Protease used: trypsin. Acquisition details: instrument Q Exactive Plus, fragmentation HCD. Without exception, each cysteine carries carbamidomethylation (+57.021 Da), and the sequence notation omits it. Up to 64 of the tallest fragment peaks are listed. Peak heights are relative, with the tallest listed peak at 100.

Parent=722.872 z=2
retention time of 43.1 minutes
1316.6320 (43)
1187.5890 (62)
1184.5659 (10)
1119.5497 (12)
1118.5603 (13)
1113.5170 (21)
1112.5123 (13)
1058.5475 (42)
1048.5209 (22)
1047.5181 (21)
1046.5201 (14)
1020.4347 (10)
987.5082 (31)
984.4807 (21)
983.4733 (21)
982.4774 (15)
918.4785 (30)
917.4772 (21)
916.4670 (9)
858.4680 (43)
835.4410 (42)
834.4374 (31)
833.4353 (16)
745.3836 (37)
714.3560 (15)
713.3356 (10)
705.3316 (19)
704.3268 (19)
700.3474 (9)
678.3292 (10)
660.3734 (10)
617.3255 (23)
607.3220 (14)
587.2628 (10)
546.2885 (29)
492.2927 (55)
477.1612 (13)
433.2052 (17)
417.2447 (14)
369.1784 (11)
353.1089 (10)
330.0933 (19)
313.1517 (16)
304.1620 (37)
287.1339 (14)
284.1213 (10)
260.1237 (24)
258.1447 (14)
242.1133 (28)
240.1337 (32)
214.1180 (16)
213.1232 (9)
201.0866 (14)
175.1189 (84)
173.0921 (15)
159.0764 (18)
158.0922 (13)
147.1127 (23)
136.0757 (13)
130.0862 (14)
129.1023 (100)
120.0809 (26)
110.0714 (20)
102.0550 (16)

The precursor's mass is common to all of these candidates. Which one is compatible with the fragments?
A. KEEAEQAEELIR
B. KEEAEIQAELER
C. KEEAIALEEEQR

Selected: B, KEEAEIQAELER. b and y ions that find a matching peak: 8 for A, 14 for B and 6 for C.

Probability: 99%
Assigned peaks: Imm-E = 102.0550, y1-NH3 = 158.0922, y1 = 175.1189, b2-H2O = 240.1337, b2 = 258.1447, y2-NH3 = 287.1339, y2 = 304.1620, b3-H2O = 369.1784, y3 = 417.2447, y4 = 546.2885, b5 = 587.2628, y5 = 617.3255, b6 = 700.3474, precursor-NH3++ = 714.3560, y6 = 745.3836, y7 = 858.4680, y8 = 987.5082, y9 = 1058.5475, y10 = 1187.5890, y11 = 1316.6320